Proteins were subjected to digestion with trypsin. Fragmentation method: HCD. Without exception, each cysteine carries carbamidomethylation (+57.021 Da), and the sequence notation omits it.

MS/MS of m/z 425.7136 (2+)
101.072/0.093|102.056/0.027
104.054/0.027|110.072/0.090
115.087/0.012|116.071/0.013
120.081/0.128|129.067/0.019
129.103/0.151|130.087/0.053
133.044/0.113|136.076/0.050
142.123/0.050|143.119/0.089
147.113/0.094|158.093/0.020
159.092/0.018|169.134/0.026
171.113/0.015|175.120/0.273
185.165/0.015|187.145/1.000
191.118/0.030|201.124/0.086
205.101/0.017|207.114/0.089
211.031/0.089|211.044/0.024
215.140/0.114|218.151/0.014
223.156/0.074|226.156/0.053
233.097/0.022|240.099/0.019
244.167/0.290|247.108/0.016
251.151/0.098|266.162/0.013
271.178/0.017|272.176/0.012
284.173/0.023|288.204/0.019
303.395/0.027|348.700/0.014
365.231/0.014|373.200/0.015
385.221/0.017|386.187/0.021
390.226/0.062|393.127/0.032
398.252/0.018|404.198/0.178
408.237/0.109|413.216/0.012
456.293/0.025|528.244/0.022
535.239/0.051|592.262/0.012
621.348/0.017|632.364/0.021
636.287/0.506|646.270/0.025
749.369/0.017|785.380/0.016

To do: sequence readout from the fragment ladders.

Precursor neutral mass is 849.413 Da (m/z 425.7136, charge state 2+).

Stepping through the y ions from the C-terminus, beginning from water plus a proton (19.018):
y1 147.113: +128.095 = K
y2 244.167: +97.054 = P
y3 404.198: +160.031 = C(+57.02)
y4 535.239: +131.041 = M
y5 636.287: +101.048 = T
y6 749.369: +113.082 = L/I
Mass difference, last y ion to MH+: 101.05 = T

Spectrum assigned to TITMCPK (calc. 849.409 Da). Telling L from I takes more than these masses.

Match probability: 99%
Identified fragments:
- 147.113: y1 +K
- 244.167: y2 +P
- 404.198: y3 +C
- 535.239: y4 +M
- 636.287: y5 +T
- 749.369: y6 +I
- 215.140: b2 +TI
- 129.103: y1-H2O
- 130.087: y1-NH3
- 226.156: y2-H2O
- 386.187: y3-H2O
- 187.145: a2
- 205.101: int(TM-CO)
- 233.097: int(TM)
- 393.127: int(TMC)
- 104.054: immonium M
- 133.044: immonium C(cam)